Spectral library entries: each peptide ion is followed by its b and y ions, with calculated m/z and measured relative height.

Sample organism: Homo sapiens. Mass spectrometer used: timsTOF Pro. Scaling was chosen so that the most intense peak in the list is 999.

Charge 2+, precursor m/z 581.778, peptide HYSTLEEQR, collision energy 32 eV
301.1295, 999 "b2"
303.1775, 283 "y2"
432.2201, 168 "y3"
489.2092, 311 "b4"
561.2627, 276 "y4"
602.2933, 363 "b5"
674.3468, 293 "y5"
731.3359, 360 "b6"
775.3945, 119 "y6"
862.4265, 929 "y7"
1025.4899, 730 "y8"

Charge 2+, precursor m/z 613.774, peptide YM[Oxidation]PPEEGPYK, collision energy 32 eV
407.2289, 125 "y3"
464.2504, 230 "y4"
593.2930, 219 "y5"
722.3356, 213 "y6"
819.3883, 354 "y7"
820.3182, 230 "b7"
916.4411, 999 "y8"

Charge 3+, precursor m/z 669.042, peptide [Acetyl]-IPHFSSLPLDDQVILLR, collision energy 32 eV
401.2871, 424 "y3"
514.3712, 326 "y4"
591.3481, 777 "y10(2+)"
613.4396, 373 "y5"
632.8140, 999 "b11(2+)"
824.4301, 285 "b7"
856.5251, 357 "y7"
921.4828, 378 "b8"
1084.6361, 435 "y9"

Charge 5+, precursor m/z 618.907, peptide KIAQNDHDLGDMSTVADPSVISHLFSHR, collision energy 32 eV
399.2099, 600 "y3"
461.7225, 803 "b8(2+)"
498.7723, 231 "y8(2+)"
518.2645, 855 "b9(2+)"
546.2783, 629 "y4"
604.2888, 820 "b11(2+)"
640.3489, 612 "y11(2+)"
659.3624, 375 "y5"
669.8090, 589 "b12(2+)"
697.8624, 497 "y12(2+)"
713.3250, 745 "b13(2+)"
733.3810, 543 "y13(2+)"
763.8488, 578 "b14(2+)"
782.9152, 999 "y14(2+)"
796.4213, 722 "y6"
807.4108, 566 "b7"
813.3831, 525 "b15(2+)"
883.4533, 624 "y7"
922.4377, 473 "b8"
996.5374, 606 "y8"
1095.6058, 139 "y9"

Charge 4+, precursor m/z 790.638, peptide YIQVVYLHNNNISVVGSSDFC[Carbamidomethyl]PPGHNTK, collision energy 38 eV
362.2034, 655 "y3"
375.6983, 736 "y7(2+)"
405.2133, 648 "b3"
499.2623, 594 "y4"
504.2816, 682 "b4"
556.2838, 655 "y5"
603.3501, 702 "b5"
630.2773, 580 "y11(2+)"
653.3365, 472 "y6"
673.7933, 412 "y12(2+)"
702.3041, 574 "y13(2+)"
736.3882, 493 "b12(2+)"
750.3893, 817 "y7"
751.8383, 277 "y14(2+)"
766.4134, 175 "b6"
779.9042, 891 "b13(2+)"
829.4385, 189 "b14(2+)"
844.8885, 999 "y16(2+)"
910.4200, 891 "y8"
1016.5564, 648 "b8"
1057.4884, 459 "y9"
1141.0244, 378 "y21(2+)"
1172.5154, 688 "y10"
1244.6422, 324 "b10"
1403.6008, 547 "y13"
1502.6693, 243 "y14"

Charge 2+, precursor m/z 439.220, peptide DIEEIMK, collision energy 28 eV
278.1533, 684 "y2"
391.2374, 670 "y3"
487.2035, 469 "b4"
520.2800, 382 "y4"
649.3225, 999 "y5"
762.4066, 322 "y6"

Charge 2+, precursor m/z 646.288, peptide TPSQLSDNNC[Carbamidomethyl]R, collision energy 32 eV
527.2824, 944 "b5"
678.2624, 669 "y5"
729.3414, 559 "b7"
765.2944, 532 "y6"
878.3785, 999 "y7"
1006.4371, 449 "y8"

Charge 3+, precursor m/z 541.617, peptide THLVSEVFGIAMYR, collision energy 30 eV
352.1979, 217 "b3"
538.2984, 401 "b5"
540.2599, 565 "y4"
653.3439, 526 "y5"
667.3409, 999 "b6"
710.3654, 651 "y6"
857.4338, 894 "y7"

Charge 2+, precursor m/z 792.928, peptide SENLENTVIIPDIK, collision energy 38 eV
260.1969, 627 "y2"
331.1248, 613 "b3"
472.2766, 627 "y4"
573.2515, 474 "b5"
585.3607, 919 "y5"
698.4447, 685 "y6"
797.5131, 999 "y7"
887.4105, 583 "b8"
898.5608, 489 "y8"
1000.4946, 190 "b9"
1012.6037, 445 "y9"
1113.5786, 613 "b10"
1141.6464, 649 "y10"
1210.6313, 219 "b11"
1254.7303, 693 "y11"

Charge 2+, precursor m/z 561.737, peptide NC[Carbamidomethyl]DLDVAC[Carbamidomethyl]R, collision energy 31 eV
275.0808, 307 "b2"
335.1496, 318 "y2"
406.1867, 489 "y3"
503.1919, 217 "b4"
505.2551, 999 "y4"
618.2188, 374 "b5"
620.2820, 381 "y5"
717.2872, 161 "b6"
733.3661, 873 "y6"
848.3931, 318 "y7"
1008.4237, 217 "y8"

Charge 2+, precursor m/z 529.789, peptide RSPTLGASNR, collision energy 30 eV
376.1939, 427 "y3"
504.2525, 760 "y5"
555.3250, 408 "b5"
612.3464, 207 "b6"
617.3365, 440 "y6"
683.3835, 999 "b7"
718.3842, 609 "y7"
770.4155, 226 "b8"
815.4370, 741 "y8"
884.4584, 308 "b9"
902.4690, 126 "y9"

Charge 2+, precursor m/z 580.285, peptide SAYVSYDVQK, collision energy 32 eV
322.1397, 730 "b3"
421.2082, 348 "b4"
489.2668, 274 "y4"
652.3301, 529 "y5"
739.3621, 999 "y6"
838.4305, 641 "y7"
1001.4938, 260 "y8"

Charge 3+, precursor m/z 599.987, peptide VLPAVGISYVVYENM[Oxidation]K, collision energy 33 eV
408.1911, 305 "y3"
480.3181, 541 "b5"
537.2337, 490 "y4"
700.2971, 999 "y5"
737.4556, 516 "b8"
799.3655, 700 "y6"
898.4339, 744 "y7"
1148.5293, 490 "y9"